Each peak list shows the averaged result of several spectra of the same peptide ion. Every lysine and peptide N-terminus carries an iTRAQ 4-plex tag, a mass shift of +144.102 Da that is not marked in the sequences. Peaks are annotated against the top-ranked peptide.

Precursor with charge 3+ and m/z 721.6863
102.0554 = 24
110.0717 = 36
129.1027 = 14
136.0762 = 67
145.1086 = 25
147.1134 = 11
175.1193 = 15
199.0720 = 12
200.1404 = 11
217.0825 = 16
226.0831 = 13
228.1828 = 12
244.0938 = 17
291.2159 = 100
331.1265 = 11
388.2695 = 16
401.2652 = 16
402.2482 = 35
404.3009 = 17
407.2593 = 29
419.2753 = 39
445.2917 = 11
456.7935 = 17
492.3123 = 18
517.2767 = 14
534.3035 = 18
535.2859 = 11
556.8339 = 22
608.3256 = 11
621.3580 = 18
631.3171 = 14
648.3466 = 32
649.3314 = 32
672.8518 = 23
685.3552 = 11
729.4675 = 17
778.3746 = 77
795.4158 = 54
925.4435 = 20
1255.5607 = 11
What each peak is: y1 +K = 291.2159; y2 +Q = 419.2753; y3 +D = 534.3035; y4 +N = 648.3466; y5 +F = 795.4158; b4 = 535.2859; b5 +N = 649.3314; b6 +E = 778.3746; b7 +F = 925.4435; b10 +SEN = 1255.5607; y2-H2O = 401.2652; y2-NH3 = 402.2482; b4-H2O = 517.2767; b5-H2O = 631.3171; int. SE-H2O = 199.0720; int. SE = 217.0825; int. NE-H2O = 226.0831; int. NE = 244.0938; int. SEN = 331.1265; imm. E = 102.0554; intact tag = 145.1086
Assignment: STTTNEFSENIFNDQK
Reliability: firm
Theoretical neutral mass: 2162.0371 Da | Cleavages seen: 10 of 15

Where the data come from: Sample: Plasmodium falciparum. The technique used to fragment the peptides was HCD.